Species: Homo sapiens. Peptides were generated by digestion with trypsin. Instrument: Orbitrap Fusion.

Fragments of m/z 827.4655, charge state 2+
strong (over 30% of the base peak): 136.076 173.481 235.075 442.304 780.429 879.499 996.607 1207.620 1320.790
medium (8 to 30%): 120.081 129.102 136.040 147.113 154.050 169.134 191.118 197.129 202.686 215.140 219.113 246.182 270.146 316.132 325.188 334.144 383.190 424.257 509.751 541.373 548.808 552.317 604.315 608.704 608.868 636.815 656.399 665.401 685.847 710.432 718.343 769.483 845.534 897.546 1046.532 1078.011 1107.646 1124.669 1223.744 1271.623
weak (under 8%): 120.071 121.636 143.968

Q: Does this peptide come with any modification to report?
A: Yes, modified as follows: oxidation on M2.

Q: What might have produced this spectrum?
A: {"SM[+15.9949]VPVQVQLDVPVVK": "very strong"}

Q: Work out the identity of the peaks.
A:
m/z 129.102: y1-H2O
m/z 147.113: y1
m/z 169.134: internal VP-CO
m/z 197.129: internal VP
m/z 235.075: b2
m/z 246.182: y2
m/z 270.146: b3-CH4SO
m/z 316.132: b3-H2O
m/z 325.188: internal PVQ
m/z 334.144: b3
m/z 424.257: internal VPVQ
m/z 442.304: y4
m/z 541.373: y5
m/z 552.317: internal PVQVQ
m/z 656.399: y6
m/z 665.401: internal PVQVQL
m/z 710.432: y13^2
m/z 769.483: y7
m/z 897.546: y8
m/z 996.607: y9
m/z 1107.646: y10-NH3
m/z 1124.669: y10
m/z 1223.744: y11
m/z 1320.790: y12